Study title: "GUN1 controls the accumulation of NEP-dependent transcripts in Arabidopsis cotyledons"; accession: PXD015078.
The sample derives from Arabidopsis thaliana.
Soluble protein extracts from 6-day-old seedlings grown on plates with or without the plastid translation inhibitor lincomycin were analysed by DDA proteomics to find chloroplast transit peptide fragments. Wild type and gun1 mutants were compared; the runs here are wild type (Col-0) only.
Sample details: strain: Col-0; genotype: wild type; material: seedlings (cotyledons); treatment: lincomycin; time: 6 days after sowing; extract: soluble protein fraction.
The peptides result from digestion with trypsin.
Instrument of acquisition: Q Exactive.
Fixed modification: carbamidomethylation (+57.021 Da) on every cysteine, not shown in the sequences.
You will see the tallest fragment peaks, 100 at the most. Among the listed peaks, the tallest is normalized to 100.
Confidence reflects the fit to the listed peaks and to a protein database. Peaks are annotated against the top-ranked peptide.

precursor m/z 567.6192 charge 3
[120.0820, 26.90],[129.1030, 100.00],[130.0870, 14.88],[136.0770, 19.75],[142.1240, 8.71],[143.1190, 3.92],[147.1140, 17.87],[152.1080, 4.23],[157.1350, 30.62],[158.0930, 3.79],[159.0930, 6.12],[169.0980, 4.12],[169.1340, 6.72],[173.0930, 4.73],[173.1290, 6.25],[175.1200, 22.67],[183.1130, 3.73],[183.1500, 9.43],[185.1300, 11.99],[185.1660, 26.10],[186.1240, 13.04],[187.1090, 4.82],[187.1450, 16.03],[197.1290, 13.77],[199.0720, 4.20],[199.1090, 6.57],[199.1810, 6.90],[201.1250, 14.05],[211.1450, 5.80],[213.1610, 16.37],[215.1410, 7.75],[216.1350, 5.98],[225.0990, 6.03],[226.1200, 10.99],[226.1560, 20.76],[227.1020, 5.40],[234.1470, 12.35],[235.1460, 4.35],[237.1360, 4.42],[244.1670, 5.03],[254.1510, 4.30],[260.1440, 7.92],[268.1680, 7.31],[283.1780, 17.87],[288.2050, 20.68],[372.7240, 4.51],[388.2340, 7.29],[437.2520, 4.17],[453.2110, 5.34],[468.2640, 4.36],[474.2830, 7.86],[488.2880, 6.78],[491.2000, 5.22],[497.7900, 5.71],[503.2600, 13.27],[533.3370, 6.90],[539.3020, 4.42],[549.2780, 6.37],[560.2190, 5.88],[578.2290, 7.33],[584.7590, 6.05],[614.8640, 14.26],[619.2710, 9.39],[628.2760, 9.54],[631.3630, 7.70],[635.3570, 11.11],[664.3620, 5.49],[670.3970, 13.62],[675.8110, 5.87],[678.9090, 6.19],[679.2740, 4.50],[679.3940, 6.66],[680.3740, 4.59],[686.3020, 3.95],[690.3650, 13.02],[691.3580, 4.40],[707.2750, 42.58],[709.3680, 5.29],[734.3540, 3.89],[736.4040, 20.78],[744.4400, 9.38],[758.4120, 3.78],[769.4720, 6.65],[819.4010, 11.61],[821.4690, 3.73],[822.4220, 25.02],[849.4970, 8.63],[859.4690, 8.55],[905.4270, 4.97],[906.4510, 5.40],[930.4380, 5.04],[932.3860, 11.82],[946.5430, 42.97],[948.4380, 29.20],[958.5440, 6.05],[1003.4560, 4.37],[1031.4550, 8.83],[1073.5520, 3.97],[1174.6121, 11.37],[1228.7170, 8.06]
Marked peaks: 147.1140 -> y1, 234.1470 -> y2, 533.3370 -> y5, 670.3970 -> y6, 769.4720 -> y7, 497.7900 -> y9++, 491.2000 -> b4, 578.2290 -> b5, 707.2750 -> b6, 932.3860 -> b8, 1031.4550 -> b9, 584.7590 -> b10++, 628.2760 -> b11++, 734.3540 -> b13++, 129.1030 -> y1-H2O, 130.0870 -> y1-NH3, 216.1350 -> y2-H2O, 215.1410 -> y4-NH3++, 560.2190 -> b5-H2O, 619.2710 -> b11-H2O++, 675.8110 -> b12-H2O++, 1003.4560 -> a9, 437.2520 -> int(VHSI), 549.2780 -> int(PQVHS), 120.0820 -> Imm-F
ID: M[+15.9949]FD[-18.0106]VSEPQVHSIVSK
P(correct): 55%
Could also be: M[+15.9949]FDVS[-18.0106]EPQVHSIVSK (25%); M[+15.9949]FDVSE[-18.0106]PQVHSIVSK (5%)
The fragments leave the site open.
Precursor neutral mass: 1699.836 Da